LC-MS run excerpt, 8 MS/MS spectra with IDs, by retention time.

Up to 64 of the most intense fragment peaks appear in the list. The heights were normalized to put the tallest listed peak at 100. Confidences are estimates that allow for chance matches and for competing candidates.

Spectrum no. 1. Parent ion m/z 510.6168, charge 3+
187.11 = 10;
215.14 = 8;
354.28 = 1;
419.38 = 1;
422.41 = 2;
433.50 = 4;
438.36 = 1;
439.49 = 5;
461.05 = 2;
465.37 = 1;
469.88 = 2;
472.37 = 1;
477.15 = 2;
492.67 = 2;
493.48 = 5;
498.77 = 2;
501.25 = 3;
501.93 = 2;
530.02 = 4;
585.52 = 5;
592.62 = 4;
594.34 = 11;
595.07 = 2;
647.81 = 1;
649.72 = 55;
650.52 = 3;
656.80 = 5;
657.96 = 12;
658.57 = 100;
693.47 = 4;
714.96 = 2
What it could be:
- TLQEEHVTVAQLR(+6.02), very strong, 99%
Peaks accounted for: 493.48 (y4), 592.62 (y5), 693.47 (y6), 530.02 (y9^2), 594.34 (y10^2), 658.57 (y11^2), 439.49 (y11^3), 215.14 (b2), 585.52 (y10-H2O^2), 649.72 (y11-H2O^2), 461.05 (b8-H2O^2), 187.11 (a2)

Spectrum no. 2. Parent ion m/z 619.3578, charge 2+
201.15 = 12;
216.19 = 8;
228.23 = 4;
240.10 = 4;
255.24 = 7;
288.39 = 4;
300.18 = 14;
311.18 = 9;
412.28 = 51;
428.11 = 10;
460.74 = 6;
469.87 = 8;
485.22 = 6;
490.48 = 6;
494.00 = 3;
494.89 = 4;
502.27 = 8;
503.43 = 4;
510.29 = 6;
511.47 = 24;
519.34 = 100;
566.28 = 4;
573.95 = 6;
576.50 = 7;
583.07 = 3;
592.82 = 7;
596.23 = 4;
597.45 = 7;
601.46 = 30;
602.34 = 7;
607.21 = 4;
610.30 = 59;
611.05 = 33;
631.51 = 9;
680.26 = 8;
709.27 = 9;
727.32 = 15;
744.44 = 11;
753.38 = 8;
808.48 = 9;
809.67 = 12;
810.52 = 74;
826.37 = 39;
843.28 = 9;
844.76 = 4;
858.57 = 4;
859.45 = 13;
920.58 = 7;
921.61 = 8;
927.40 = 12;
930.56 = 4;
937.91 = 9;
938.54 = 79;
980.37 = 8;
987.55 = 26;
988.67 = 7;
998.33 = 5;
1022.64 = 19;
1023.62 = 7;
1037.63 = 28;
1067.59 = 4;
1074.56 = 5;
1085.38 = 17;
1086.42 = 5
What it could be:
- SLVQGELVTASK(+6.02), very strong, 99%
Peaks accounted for: 240.10 (y2), 311.18 (y3), 412.28 (y4), 511.47 (y5), 753.38 (y7), 810.52 (y8), 938.54 (y9), 469.87 (y9^2), 1037.63 (y10), 519.34 (y10^2), 201.15 (b2), 300.18 (b3), 428.11 (b4), 485.22 (b5), 727.32 (b7), 826.37 (b8), 927.40 (b9), 1085.38 (b11), 920.58 (y9-H2O), 596.23 (b6-H2O), 709.27 (b7-H2O), 808.48 (b8-H2O), 1067.59 (b11-H2O), 610.30 (precursor-H2O^2), 1086.42 (b11 M+1)

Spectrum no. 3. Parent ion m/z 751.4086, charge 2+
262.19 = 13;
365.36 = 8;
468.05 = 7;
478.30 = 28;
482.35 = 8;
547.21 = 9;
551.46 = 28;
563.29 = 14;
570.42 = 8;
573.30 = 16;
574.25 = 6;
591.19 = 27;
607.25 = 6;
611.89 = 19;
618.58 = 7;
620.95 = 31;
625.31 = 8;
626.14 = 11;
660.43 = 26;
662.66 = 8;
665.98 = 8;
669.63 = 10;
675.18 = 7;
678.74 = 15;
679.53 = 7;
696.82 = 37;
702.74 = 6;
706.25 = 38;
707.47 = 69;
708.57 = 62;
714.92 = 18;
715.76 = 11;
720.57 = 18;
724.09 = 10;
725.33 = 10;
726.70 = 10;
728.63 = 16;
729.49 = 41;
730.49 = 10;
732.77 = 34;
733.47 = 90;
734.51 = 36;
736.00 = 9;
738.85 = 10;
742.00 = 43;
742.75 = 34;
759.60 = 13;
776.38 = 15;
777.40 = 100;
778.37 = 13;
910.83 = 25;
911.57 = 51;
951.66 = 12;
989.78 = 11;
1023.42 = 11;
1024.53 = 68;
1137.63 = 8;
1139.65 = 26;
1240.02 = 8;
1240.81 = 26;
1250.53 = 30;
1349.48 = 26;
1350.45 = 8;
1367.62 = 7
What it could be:
- TC(+57.02)TDIK(+6.02)PEWLVK(+6.02), very strong, 99%
Peaks accounted for: 365.36 (y3), 551.46 (y4), 777.40 (y6), 911.57 (y7), 1024.53 (y8), 1139.65 (y9), 570.42 (y9^2), 1240.81 (y10), 620.95 (y10^2), 262.19 (b2), 478.30 (b4), 591.19 (b5), 725.33 (b6), 951.66 (b8), 1137.63 (b9), 1250.53 (b10), 1349.48 (b11), 573.30 (b5-H2O), 563.29 (a5), 742.00 (precursor-H2O^2), 574.25 (b5-H2O M+1), 778.37 (y6 M+1), 1350.45 (b11 M+1)

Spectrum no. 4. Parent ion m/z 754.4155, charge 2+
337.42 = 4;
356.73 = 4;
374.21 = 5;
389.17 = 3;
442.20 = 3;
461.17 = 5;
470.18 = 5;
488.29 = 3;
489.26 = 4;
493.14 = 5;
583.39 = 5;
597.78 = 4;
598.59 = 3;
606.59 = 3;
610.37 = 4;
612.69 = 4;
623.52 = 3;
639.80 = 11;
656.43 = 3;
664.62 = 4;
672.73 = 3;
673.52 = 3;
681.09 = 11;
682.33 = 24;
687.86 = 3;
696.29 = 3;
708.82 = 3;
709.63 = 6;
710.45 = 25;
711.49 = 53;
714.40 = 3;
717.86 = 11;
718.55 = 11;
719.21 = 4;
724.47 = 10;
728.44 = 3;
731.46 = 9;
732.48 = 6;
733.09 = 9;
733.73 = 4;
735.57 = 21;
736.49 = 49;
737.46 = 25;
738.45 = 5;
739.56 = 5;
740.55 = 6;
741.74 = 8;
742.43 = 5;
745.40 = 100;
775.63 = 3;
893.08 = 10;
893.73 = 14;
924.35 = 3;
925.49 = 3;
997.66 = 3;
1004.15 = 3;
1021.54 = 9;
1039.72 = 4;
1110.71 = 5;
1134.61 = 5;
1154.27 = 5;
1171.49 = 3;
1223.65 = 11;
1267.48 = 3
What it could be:
- QNMLQGTEIGVLAK(+6.02), very strong, 99%
Peaks accounted for: 735.57 (y7), 893.73 (y9), 1021.54 (y10), 1134.61 (y11), 374.21 (b3), 1171.49 (b11), 470.18 (b4-NH3), 745.40 (precursor-H2O^2)

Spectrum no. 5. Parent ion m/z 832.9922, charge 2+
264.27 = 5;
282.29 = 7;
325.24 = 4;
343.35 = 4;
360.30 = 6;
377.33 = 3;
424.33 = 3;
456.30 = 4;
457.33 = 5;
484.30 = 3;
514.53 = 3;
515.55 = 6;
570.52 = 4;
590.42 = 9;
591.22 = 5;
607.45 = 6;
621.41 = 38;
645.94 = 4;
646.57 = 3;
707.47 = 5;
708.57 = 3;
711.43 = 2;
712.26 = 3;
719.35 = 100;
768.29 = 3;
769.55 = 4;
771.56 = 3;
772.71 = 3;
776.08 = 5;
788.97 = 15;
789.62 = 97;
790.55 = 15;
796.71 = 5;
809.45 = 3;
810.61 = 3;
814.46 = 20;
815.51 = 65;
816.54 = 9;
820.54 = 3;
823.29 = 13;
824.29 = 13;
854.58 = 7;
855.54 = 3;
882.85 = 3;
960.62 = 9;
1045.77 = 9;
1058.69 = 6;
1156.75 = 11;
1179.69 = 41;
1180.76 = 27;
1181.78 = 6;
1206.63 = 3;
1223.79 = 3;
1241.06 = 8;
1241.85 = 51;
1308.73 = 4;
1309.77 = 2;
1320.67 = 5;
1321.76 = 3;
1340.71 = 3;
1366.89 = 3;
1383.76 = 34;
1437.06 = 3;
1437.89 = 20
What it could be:
- NLPVPVYLR(+6.02)PLDEK(+6.02), very strong, 99%
Peaks accounted for: 282.29 (y2), 607.45 (y5), 769.55 (y6), 1045.77 (y8), 1241.85 (y10), 621.41 (y10^2), 1437.89 (y12), 719.35 (y12^2), 776.08 (y13^2), 325.24 (b3), 424.33 (b4), 1058.69 (b9), 1383.76 (b12), 264.27 (y2-H2O), 590.42 (y5-NH3), 1223.79 (y10-H2O), 1366.89 (b12-NH3)

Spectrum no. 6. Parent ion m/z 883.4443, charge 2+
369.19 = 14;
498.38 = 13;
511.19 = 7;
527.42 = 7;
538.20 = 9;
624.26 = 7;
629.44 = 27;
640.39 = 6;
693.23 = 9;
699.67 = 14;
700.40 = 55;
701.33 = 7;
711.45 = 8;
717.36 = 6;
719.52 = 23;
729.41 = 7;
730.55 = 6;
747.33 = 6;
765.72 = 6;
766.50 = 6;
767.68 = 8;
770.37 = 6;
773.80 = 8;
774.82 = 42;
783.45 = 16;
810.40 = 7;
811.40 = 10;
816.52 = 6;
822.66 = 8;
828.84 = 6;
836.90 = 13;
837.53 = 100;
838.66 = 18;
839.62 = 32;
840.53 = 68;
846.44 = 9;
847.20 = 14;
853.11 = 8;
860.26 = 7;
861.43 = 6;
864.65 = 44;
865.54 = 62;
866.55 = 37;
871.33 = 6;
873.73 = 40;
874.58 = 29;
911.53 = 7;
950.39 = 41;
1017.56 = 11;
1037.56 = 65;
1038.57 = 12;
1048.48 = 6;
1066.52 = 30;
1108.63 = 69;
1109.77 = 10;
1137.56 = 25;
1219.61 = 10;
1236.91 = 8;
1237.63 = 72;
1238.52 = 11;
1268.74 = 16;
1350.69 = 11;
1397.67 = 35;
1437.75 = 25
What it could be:
- SLQSLEASLHAMESTR(+6.02), very strong, 99%
Peaks accounted for: 369.19 (y3), 498.38 (y4), 629.44 (y5), 700.40 (y6), 837.53 (y7), 950.39 (y8), 1037.56 (y9), 1108.63 (y10), 1237.63 (y11), 1350.69 (y12), 1437.75 (y13), 719.52 (y13^2), 783.45 (y14^2), 729.41 (b7), 816.52 (b8), 1066.52 (b10), 1137.56 (b11), 1268.74 (b12), 1397.67 (b13), 699.67 (b13^2), 1219.61 (y11-H2O), 511.19 (b5-H2O), 640.39 (b6-H2O), 711.45 (b7-H2O), 911.53 (b9-H2O), 1048.48 (b10-H2O), 838.66 (y7 M+1), 1038.57 (y9 M+1), 1109.77 (y10 M+1), 1238.52 (y11 M+1)

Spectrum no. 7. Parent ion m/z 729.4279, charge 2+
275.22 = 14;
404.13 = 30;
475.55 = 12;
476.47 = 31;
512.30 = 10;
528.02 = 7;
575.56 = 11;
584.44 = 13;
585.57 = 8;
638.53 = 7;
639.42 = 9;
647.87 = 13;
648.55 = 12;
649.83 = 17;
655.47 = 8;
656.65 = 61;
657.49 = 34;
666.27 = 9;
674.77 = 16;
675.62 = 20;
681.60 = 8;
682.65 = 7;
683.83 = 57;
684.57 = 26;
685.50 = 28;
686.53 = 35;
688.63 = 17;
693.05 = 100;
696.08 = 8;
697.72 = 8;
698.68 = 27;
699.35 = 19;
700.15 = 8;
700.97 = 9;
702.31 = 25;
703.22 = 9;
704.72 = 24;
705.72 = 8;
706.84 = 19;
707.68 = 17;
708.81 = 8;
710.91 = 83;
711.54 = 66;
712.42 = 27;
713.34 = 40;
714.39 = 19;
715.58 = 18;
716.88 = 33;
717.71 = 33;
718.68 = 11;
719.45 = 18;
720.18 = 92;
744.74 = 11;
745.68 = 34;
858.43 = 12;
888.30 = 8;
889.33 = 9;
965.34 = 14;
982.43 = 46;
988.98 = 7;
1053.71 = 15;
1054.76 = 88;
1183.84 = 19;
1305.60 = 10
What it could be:
- NC(+57.02)EPVIGLVPILK(+6.02), very strong, 99%
Peaks accounted for: 476.47 (y4), 575.56 (y5), 688.63 (y6), 745.68 (y7), 1054.76 (y10), 528.02 (y10^2), 1183.84 (y11), 275.22 (b2), 404.13 (b3), 713.34 (b6), 982.43 (b9), 1305.60 (b12), 720.18 (precursor-H2O^2), 714.39 (b6 M+1)

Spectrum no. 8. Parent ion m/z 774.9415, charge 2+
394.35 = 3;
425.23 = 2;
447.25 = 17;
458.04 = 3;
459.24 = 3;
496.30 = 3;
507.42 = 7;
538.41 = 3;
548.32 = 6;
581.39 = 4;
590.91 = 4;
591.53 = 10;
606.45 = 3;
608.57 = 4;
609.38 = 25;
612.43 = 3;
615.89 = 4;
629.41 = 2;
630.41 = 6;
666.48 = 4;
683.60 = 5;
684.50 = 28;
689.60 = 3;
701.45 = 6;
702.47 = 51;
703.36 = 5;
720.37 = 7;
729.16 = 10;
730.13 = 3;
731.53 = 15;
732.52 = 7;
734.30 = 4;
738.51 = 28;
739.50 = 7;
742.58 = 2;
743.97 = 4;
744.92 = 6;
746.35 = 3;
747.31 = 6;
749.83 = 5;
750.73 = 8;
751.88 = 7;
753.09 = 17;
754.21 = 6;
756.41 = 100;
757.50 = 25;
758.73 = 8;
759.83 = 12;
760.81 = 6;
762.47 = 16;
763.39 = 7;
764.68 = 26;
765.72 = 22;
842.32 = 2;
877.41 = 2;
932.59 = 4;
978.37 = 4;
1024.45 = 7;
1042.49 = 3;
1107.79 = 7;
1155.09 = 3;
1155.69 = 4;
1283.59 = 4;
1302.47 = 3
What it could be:
- NPMVETLGTVLQLK(+6.02), strong, 90%
Peaks accounted for: 394.35 (y3), 507.42 (y4), 606.45 (y5), 764.68 (y7), 1107.79 (y10), 1042.49 (b10), 1155.69 (b11), 689.60 (y6-H2O), 425.23 (b4-NH3)

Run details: The origin of the sample is Mus musculus. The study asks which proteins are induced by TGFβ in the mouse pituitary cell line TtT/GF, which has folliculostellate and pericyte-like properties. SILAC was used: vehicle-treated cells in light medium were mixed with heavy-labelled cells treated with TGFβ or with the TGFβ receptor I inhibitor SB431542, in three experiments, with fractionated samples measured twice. Sample conditions: strain: TtT/GF; material: cultured cells; silac mix: vehicle (light) and SB431542 TGFβ receptor I inhibitor (heavy); fraction: fraction 9. For digestion, trypsin was used. Note that the instrument was LTQ Orbitrap. Expect fragment mass errors of up to 0.5 m/z.